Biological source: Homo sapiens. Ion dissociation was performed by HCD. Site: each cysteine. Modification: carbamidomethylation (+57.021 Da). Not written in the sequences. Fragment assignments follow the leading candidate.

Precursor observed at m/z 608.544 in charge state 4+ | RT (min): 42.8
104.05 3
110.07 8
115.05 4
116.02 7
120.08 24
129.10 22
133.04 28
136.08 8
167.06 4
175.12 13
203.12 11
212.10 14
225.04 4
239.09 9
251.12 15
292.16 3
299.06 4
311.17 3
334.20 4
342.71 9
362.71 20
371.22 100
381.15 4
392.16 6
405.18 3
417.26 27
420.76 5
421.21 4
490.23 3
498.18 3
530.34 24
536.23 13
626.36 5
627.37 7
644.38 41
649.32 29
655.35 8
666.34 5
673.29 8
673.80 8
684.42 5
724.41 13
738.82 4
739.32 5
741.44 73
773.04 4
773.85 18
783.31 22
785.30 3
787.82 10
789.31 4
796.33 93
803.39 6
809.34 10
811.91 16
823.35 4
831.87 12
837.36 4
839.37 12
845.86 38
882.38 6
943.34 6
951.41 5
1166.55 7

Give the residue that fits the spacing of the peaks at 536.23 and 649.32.
The match is leucine or isoleucine (L/I): gap 113.09, residue mass 113.08.

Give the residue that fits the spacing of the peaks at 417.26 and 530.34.
The separation is 113.08, consistent with leucine or isoleucine (L/I) at residue mass 113.08.

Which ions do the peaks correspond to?
imm. M = 104.05; imm. H = 110.07; y1-H2O = 115.05; imm. C(cam) = 133.04; imm. Y = 136.08; internal PN = 212.10; b2 = 292.16; y6-NH3^2+ = 362.71; y6^2+ = 371.22; b6^2+ = 405.18; y3 = 417.26; y7^2+ = 420.76; b3 = 421.21; internal HNMD = 498.18; y4 = 530.34; b4 = 536.23; y5 = 644.38; b5 = 649.32; b11^2+ = 673.29; b11^2+ M+1 = 673.80; y6-NH3 = 724.41; b12^2+ = 738.82; b12^2+ M+1 = 739.32; y6 = 741.44; b13-NH3^2+ = 787.82; b13^2+ = 796.33; y14-NH3^2+ = 803.39; b6 = 809.34; y14^2+ = 811.91; b14^2+ = 845.86; b16^2+ = 951.41

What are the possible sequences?
KYEDICPSTHNMDVPNIKRN, 99%

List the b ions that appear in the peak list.
b2, b3, b4, b5, b6, b11, b12, b13, b14 and b16.

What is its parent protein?
Eukaryotic translation initiation factor 5A-1 (EIF5A, P63241), residues 68 to 87 (not unique: other genes encoding it, 2).

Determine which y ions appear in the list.
y3, y4, y5, y6, y7 and y14.

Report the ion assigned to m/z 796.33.
For m/z 796.33, the assignment is b13^2+: the first 13 residues (KYEDICPSTHNMD), charge 2+.